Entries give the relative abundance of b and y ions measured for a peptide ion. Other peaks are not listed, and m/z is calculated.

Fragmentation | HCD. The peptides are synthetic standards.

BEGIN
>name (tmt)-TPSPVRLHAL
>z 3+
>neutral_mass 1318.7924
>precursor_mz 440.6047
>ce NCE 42
#Product m/z,RelativeIntensity,assignment
132.102,270,y1
203.139,90,y2
331.218,889,b1
340.198,60,y3
434.266,999,b6(2+)
490.808,100,b7(2+)
515.303,340,b3
559.338,100,b8(2+)
609.383,30,y5
708.452,50,y6
711.424,100,b5
805.504,90,y7
892.536,30,y8
END

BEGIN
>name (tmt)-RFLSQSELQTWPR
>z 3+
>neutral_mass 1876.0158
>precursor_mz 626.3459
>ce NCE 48
#Product m/z,RelativeIntensity,assignment
175.119,982,y1
193.639,483,b1(2+)
267.173,117,b2(2+)
272.172,999,y2
323.716,67,b3(2+)
367.232,150,b4(2+)
386.271,333,b1
431.261,316,b5(2+)
458.251,300,y3
474.777,366,b6(2+)
533.340,83,b2
539.298,999,b7(2+)
559.299,400,y4
595.840,216,b8(2+)
646.424,67,b3
659.869,117,b9(2+)
687.357,300,y5
733.456,166,b4
800.441,233,y6
861.514,100,b5
929.484,83,y7
948.546,67,b6
1016.516,117,y8
1077.589,250,b7
END

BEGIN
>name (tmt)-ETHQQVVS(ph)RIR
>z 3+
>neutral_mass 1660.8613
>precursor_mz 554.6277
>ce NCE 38
#Product m/z,RelativeIntensity,assignment
175.119,719,y1
222.656,80,y3(2+)
288.203,110,y2
299.163,180,b3(2+)
359.213,310,b1
363.193,999,b4(2+)
427.222,939,b5(2+)
460.260,360,b2
476.756,280,b6(2+)
597.319,989,b3
725.378,210,b4
952.505,60,b6
END

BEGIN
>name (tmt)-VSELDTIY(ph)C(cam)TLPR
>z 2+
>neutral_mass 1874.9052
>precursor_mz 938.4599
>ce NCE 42
#Product m/z,RelativeIntensity,assignment
175.119,430,y1
272.172,999,y2
329.239,679,b1
385.256,240,y3
416.271,390,b2
486.303,160,y4
545.313,539,b3
646.334,100,y5
658.397,230,b4
773.424,709,b5
874.472,470,b6
987.556,250,b7
1103.495,350,y8
1218.522,70,y9
1331.607,50,y10
1547.681,50,y12
END